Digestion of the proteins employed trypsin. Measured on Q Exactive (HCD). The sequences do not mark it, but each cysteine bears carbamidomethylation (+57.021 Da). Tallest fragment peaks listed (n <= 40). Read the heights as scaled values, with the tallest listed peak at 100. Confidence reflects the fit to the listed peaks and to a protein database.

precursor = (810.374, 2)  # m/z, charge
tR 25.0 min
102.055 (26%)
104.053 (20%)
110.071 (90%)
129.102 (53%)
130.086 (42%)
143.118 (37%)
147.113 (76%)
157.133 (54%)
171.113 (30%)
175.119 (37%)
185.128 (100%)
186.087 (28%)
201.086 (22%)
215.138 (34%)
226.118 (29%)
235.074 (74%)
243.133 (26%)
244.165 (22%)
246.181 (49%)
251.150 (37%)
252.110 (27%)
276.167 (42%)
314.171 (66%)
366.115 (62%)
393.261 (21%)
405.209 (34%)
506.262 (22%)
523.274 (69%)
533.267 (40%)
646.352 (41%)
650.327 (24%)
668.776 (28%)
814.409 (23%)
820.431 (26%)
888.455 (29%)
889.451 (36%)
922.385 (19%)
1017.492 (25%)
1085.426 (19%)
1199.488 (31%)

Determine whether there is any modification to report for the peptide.
Negative.

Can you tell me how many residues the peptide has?
The peptide is 14 residues long.

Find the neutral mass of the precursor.
That works out to 1618.733 Da: (m/z − 1.00728) × 2.

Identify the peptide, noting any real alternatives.
1. AVLHNYGDEDMEVK | confident

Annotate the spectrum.
y1 (147.113), y2 (246.181), y4 (506.262), y8 (922.385), y10 (1199.488), y11^2+ (668.776), b2 (171.113), y1-H2O (129.102), y1-NH3 (130.086), a2 (143.118), imm(E) (102.055), imm(M) (104.053), imm(H) (110.071)

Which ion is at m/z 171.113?
The peak at m/z 171.113 is b2: the first 2 residues (AV), charge 1+.